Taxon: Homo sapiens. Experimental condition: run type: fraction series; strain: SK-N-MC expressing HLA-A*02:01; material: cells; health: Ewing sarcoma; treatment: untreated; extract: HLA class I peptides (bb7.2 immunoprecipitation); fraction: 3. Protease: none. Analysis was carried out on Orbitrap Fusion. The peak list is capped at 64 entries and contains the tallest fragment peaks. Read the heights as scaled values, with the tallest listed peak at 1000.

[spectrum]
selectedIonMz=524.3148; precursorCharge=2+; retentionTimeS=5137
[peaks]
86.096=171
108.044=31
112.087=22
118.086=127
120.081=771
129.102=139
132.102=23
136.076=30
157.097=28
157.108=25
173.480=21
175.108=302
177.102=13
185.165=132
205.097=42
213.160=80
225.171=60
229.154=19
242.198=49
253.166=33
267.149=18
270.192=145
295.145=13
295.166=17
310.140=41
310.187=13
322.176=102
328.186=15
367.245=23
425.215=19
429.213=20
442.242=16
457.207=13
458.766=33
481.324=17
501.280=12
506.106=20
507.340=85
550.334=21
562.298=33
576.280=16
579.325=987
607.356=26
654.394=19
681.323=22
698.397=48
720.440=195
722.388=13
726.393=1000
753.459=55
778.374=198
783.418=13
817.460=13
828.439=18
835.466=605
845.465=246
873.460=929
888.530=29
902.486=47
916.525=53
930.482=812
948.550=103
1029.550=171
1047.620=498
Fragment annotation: {"y1+": 132.102, "y2+": 295.166, "y4+": 550.334, "y6+": 720.440, "y7+": 835.466, "y8+": 948.550, "b2+": 213.160, "b3+": 328.186, "b6+": 654.394, "b7+": 753.459, "b8+": 916.525, "b8++": 458.766, "y7-H2O+": 817.460, "a2+": 185.165, "a8+": 888.530, "prec+": 1047.620, "imm. L/I": 86.096, "imm. R-NH3": 112.087, "imm. Y": 136.076}
Call: VLDGLRVYL - 0.99
Modifications: none
Theoretical neutral mass: 1046.6124 Da
Precursor error: +2.5 ppm
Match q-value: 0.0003
From protein: Myotubularin-related protein 5 (SBF1, O95248)
Residues: 897-905
Order taken from the database: G4-L5
Likely also present: RLPPDFFGV [z=2] - y1+ 118.086, y2+ 175.108, b2+ 270.192, y3+ 322.176, b3+ 367.245, b5+ 579.325, y6+ 681.323, b6+ 726.393, y7+ 778.374, b7+ 873.460, b8+ 930.482